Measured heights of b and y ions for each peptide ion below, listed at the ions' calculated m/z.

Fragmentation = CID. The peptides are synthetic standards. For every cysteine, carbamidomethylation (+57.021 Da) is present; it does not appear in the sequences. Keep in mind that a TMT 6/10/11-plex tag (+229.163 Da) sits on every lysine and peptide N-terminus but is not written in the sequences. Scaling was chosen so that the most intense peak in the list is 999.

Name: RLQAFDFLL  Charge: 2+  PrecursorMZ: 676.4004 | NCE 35
386.271	10	b1
423.263	20	b5^2+
480.777	999	b6^2+
554.311	420	b7^2+
610.853	529	b8^2+
627.414	20	b3
698.451	10	b4
845.519	20	b5
960.546	60	b6
1107.615	90	b7
1220.699	10	b8

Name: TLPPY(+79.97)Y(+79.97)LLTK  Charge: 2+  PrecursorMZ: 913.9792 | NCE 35
331.218	90	b1
376.276	50	y1
444.302	509	b2
477.323	20	y2
692.332	20	y8^2+
881.437	140	b5
1286.604	80	y7
1350.635	10	b8
1383.656	999	y8
1451.683	10	b9
1496.740	10	y9

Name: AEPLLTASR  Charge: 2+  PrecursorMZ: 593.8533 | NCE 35
175.119	50	y1
262.151	30	y2
274.164	10	y5^2+
301.207	210	b1
333.188	30	y3
430.250	899	b2
434.236	60	y4
527.303	30	b3
547.320	50	y5
640.387	270	b4
660.404	20	y6
753.471	300	b5
757.457	999	y7
854.518	130	b6
886.499	180	y8
925.556	150	b7
1012.588	180	b8

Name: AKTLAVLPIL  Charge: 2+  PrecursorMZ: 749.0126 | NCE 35
342.239	120	y3
455.323	40	y4
472.321	260	b5^2+
521.855	500	b6^2+
578.397	999	b7^2+
626.923	170	b8^2+
658.465	10	b2
683.465	450	b9^2+
872.597	20	b4
943.634	50	b5
1042.703	160	b6
1155.786	480	b7

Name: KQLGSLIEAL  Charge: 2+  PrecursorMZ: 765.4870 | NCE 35
486.816	110	b5^2+
543.358	420	b6^2+
587.428	30	b1
599.900	270	b7^2+
664.421	999	b8^2+
699.940	629	b9^2+
715.487	20	b2
828.571	20	b3
885.592	10	b4
972.624	20	b5
1085.708	40	b6
1198.792	30	b7

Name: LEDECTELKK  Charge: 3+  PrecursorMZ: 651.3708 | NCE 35
343.254	103	b1
367.270	44	y2^2+
376.276	279	y1
423.812	455	y3^2+
472.297	147	b2
488.334	59	y4^2+
538.858	73	y5^2+
587.324	764	b3
618.873	764	y6^2+
683.394	999	y7^2+
716.366	162	b4
733.534	176	y2
740.908	250	y8^2+
788.918	279	b9^2+
805.429	309	y9^2+
846.618	88	y3
876.397	73	b5
975.660	29	y4
977.445	44	b6
1076.708	15	y5
1106.487	162	b7
1219.571	44	b8
1236.739	29	y6